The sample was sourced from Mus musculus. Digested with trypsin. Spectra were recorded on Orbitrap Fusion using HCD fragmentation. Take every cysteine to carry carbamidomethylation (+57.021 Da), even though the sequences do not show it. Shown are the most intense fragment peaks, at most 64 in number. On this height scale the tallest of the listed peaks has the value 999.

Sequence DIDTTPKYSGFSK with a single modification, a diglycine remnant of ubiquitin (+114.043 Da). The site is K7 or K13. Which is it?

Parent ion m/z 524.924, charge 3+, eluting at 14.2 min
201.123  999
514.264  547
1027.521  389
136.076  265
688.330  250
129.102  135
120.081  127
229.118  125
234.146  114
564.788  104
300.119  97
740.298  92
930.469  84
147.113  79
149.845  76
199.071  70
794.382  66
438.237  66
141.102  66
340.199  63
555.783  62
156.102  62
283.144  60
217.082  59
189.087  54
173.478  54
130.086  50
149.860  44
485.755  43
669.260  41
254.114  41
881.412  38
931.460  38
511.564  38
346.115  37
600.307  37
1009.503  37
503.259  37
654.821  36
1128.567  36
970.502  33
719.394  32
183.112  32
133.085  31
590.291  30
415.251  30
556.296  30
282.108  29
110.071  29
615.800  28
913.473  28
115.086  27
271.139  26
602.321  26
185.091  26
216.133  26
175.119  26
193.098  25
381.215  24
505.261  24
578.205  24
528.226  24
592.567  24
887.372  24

Supporting ion data: y1+ at 147.113, y2+ at 234.146 and y6+ at 688.330. Fit: K7, not K13. The modification resides on K7; written in full, DIDTTPK[GG]YSGFSK.

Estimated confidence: 99%
Ions assigned: 147.113 [y1+]; 234.146 [y2+]; 381.215 [y3+]; 438.237 [y4+]; 688.330 [y6+]; 930.469 [y7+]; 1027.521 [y8+]; 514.264 [y8++]; 1128.567 [y9+]; 564.788 [y9++]; 229.118 [b2+]; 129.102 [y1-H2O+]; 130.086 [y1-NH3+]; 216.133 [y2-H2O+]; 1009.503 [y8-H2O+]; 505.261 [y8-H2O++]; 555.783 [y9-H2O++]; 528.226 [b5-H2O+]; 201.123 [a2+]; 189.087 [internal DT-CO]; 199.071 [internal DT-H2O]; 217.082 [internal DT]; 340.199 [internal PK[GG]]; 503.259 [internal PK[GG]Y]; 590.291 [internal PK[GG]YS]; 794.382 [internal PK[GG]YSGF]; 120.081 [F immonium]; 136.076 [Y immonium]